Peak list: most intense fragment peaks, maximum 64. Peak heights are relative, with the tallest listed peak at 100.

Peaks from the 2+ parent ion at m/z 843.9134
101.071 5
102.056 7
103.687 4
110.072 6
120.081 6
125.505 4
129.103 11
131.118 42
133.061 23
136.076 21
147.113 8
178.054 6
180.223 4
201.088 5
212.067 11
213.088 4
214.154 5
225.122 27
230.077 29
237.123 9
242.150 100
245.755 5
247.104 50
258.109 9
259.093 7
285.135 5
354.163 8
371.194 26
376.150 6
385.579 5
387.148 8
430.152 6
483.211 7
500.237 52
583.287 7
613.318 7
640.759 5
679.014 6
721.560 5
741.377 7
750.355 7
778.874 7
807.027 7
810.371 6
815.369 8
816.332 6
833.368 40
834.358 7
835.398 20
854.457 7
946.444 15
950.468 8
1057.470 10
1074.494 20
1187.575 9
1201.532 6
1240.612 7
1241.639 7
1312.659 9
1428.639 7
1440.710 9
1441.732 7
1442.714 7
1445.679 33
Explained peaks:
133.061 y1 +N
247.104 y2 +N
376.150 y3 +E
833.368 y7
946.444 y8 +L
1074.494 y9 +Q
1187.575 y10 +I
1445.679 y12 +EE
242.150 b2 +LQ
371.194 b3 +E
500.237 b4 +E
613.318 b5 +I
741.377 b6 +Q
854.457 b7 +L
1440.710 b12
230.077 y2-NH3
430.152 y4-NH3
816.332 y7-NH3
1057.470 y9-NH3
1428.639 y12-NH3
225.122 b2-NH3
354.163 b3-NH3
483.211 b4-NH3
214.154 a2
835.398 parent-NH3++
201.088 int. EA
258.109 int. QE
259.093 int. EE
387.148 int. QEE
101.071 Q immonium
102.056 E immonium
Sequence: LQEEIQLKEEAENN - confident
Molecular formula: C70H115N19O29
Error: +0.9 ppm
Matched intensity: 68%
Backbone bonds with an ion: 9 of 13
Precursor neutral mass: 1685.812 Da
Order not shown by the fragments: L1-Q2, K8-A11

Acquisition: Taxon: Homo sapiens. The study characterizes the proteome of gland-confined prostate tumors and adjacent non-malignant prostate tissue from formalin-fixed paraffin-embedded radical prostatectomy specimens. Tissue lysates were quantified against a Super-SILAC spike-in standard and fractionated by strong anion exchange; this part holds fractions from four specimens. Experimental condition: material: prostate tissue (FFPE); method: Super-SILAC spike-in, Q Exactive; extract: whole cell protein extract, FASP, SAX fractionated. Peptide fragmentation: HCD.